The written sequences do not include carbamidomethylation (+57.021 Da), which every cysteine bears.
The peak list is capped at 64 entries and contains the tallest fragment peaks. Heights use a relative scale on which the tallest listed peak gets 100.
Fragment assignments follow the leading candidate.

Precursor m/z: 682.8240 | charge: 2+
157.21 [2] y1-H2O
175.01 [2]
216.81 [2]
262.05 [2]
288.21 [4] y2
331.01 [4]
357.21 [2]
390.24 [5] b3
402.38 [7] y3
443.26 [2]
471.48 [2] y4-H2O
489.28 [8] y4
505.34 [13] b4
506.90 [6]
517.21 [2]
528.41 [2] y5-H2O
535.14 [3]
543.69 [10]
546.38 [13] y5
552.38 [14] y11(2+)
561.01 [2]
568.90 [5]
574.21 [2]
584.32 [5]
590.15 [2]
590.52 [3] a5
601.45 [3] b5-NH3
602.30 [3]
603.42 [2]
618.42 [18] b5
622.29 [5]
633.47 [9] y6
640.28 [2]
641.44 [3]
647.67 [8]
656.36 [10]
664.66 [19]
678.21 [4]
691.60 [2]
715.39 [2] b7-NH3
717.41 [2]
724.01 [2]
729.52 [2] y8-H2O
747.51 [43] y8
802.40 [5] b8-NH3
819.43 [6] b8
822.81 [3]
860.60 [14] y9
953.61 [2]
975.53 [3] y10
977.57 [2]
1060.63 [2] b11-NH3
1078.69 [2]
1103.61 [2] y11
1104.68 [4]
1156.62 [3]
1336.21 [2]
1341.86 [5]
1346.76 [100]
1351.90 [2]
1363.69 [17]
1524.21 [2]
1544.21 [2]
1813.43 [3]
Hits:
#1 FNQDLGGSGSNLR - 99%
Elemental formula: C56H89N19O21; Theoretical neutral mass: 1363.6480 Da; Mass error: -10.7 ppm; Intensity explained: 41%; Bond coverage: 9 of 12; Order not fixed by the main ion series: F1-N2, L12-R13

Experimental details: Organism: Desulfonema limicola str. Jadebusen. Proteogenomic study of substrate-dependent catabolic and regulatory networks in the sulfate-reducing family Desulfobacteraceae. This dataset covers shotgun proteomes (soluble fraction) of Desulfonema limicola grown anaerobically with different organic substrates, here butyrate and a fatty acid mix, in biological replicates. Recorded for this sample: strain: Jadebusen; material: cells; extract: whole-cell urea/thiourea lysate, tryptic in-solution digest (shotgun). Digestion protease: trypsin. The measurements were made on Bruker Daltonics amaZon series. Fragment tolerance: 0.5 m/z.